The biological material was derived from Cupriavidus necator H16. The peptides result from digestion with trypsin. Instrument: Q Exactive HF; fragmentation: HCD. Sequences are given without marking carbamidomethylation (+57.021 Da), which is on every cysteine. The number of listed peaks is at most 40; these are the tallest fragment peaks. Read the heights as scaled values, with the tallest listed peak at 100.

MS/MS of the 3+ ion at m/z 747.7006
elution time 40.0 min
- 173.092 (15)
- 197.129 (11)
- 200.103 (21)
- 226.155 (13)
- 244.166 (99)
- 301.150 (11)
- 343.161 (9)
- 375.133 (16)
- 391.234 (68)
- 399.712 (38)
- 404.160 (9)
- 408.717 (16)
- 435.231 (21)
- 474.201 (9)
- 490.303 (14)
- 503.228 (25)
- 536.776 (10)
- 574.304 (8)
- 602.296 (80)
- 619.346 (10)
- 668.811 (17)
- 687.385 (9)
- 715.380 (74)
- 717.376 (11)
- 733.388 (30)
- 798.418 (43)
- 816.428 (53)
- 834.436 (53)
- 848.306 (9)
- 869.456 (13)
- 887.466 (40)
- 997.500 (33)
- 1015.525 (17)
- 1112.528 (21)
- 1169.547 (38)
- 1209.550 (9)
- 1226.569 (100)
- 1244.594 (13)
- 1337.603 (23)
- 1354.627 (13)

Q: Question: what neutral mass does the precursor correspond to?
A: Subtract 1.00728 from the m/z and multiply the result by 3: 2240.080 Da.

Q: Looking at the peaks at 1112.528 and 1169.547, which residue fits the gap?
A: Delta = 57.019; match: glycine (G) (residue mass 57.021).

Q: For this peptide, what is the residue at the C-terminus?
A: Residue: lysine (K).

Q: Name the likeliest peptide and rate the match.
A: KCDVVLTAQGGDYTNEVFPK
Probability correct: 99%

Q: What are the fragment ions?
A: internal TA 173.092 | internal AQ 200.103 | y2-H2O 226.155 | y2 244.166 | internal TAQ 301.150 | internal NEV 343.161 | internal CDV 375.133 | y3 391.234 | b7-H2O++ 399.712 | b3 404.160 | b7++ 408.717 | b8-H2O++ 435.231 | internal CDVV 474.201 | y4 490.303 | b4 503.228 | b10++ 536.776 | a5 574.304 | b5 602.296 | y5 619.346 | y12-H2O++ 668.811 | a6 687.385 | b6 715.380 | y6 733.388 | b7-H2O 798.418 | b7 816.428 | y7 834.436 | b8-H2O 869.456 | b8 887.466 | y8 997.500 | b9 1015.525 | y9 1112.528 | y10 1169.547 | y11-NH3 1209.550 | y11 1226.569 | b12 1244.594 | y12-NH3 1337.603 | y12 1354.627

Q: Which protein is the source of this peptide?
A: Aspartate-semialdehyde dehydrogenase (asd, Q0K8H1), residues 64 to 83.

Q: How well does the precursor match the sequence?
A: Error in ppm: +0.7 (calculated m/z 747.7001).